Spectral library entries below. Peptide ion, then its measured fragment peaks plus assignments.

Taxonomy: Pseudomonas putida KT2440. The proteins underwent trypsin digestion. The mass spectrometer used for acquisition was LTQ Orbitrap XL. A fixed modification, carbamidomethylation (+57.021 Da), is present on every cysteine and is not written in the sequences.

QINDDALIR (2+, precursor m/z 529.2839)
84.04 115 Q-NH3 immonium
86.10 809 L/I immonium
102.06 52
120.08 340
129.07 127
129.10 48
145.10 119
175.12 734 y1
186.09 470
196.14 409
197.13 648
214.15 584 a2
288.20 181 y2
365.20 274
401.29 48 y3
472.32 361 y4
520.28 999 p-H2O++
523.69 53
587.35 242 y5
644.41 179
702.38 218 y6
729.39 213
775.44 285
799.38 49 y7-NH3
816.42 816 y7
874.51 194
Confidence in the match: 0.99

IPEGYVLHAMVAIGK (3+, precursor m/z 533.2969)
120.08 260
129.10 513 y1-H2O
130.09 40 y1-NH3
136.08 148 Y immonium
147.11 173 y1
183.15 94 a2
186.12 87 y2-H2O
199.11 265 int PE-CO
204.13 591 y2
227.10 266 int PE
317.22 84 y3
388.25 88 y4
398.70 151
413.73 180 y8++
495.60 999 y14+++
549.27 91
618.36 39 y6
629.85 282 y12++
659.33 97 b6
668.47 205
689.40 284 y7
694.37 287 y13++
742.89 181 y14++
826.46 184 y8
939.53 81 y9
Confidence in the match: 0.99

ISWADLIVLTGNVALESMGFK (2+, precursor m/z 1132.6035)
159.09 106 W immonium
460.18 48 int SWAD
555.25 452 b5-H2O
569.27 282 y5
573.26 350 b5
668.33 434 b6-H2O
686.34 460 b6
698.31 96 y6
785.41 96
799.43 112 b7
811.39 44 y7
882.43 192 y8
898.50 97 b8
1095.54 42 y10
1152.56 743 y11
1253.62 825 y12
1366.70 791 y13
1465.76 999 y14
1578.84 304 y15
Confidence in the match: 0.99